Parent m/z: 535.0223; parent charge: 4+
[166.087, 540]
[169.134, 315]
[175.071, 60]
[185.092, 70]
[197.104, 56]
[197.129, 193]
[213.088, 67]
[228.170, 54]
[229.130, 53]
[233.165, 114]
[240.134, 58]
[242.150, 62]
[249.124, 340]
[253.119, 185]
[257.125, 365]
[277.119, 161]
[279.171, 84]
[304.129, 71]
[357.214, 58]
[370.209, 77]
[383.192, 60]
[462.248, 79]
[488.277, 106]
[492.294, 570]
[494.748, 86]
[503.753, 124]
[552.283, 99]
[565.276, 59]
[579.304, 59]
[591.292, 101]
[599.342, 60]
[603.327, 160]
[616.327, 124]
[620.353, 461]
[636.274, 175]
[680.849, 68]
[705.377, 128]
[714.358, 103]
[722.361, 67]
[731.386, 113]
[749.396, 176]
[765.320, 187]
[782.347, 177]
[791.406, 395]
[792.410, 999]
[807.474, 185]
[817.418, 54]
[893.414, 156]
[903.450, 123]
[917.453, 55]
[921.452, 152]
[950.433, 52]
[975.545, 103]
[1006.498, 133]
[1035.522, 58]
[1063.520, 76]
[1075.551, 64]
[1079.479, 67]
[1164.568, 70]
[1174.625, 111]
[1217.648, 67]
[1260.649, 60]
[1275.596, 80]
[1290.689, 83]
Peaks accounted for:
166.087 y(1) +F
279.171 y(2) +L
492.294 y(4) +GR
620.353 y(5) +Q
749.396 y(6) +E
636.274 b(5)
765.320 b(6) +E
893.414 b(7) +K
1006.498 b(8) +I
503.753 b(8) 2+
552.283 b(9) 2+ +P
603.327 y(5)-NH3
731.386 y(6)-H2O
917.453 y(8)-H2O
494.748 b(8)-H2O 2+
921.452 b(16)-NH3 2+
383.192 PVGE internal
Best match: NSRYDEKIPVGEEQGRLF [0.99]
Chemical formula: C93H145N27O31 | Theoretical neutral mass: 2136.0600 Da | Precursor error: +0.1 ppm | Matched intensity: 35% | Bonds covered: 10 of 17 | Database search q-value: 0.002 | Species: Caenorhabditis elegans | Observed mass: 2136.060 Da | Residues whose order the peaks leave open: N1-D5, V10-E12, G15-R16

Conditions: Species sampled: Caenorhabditis elegans. Conditions of this sample: strain: syp-4::ha(ie29); gfp::cosa-1(meIs8); genotype: HA-tagged SYP-4, GFP-tagged COSA-1; material: meiotic nuclei from germline; time: young adult (48 hours after L1); medium: peptone-enriched nematode growth medium with E. coli OP50; treatment: bait: anti-HA antibody (SYP-4::HA); extract: anti-HA immunoprecipitation, in-gel digestion. Enzyme used for proteolysis: chymotrypsin.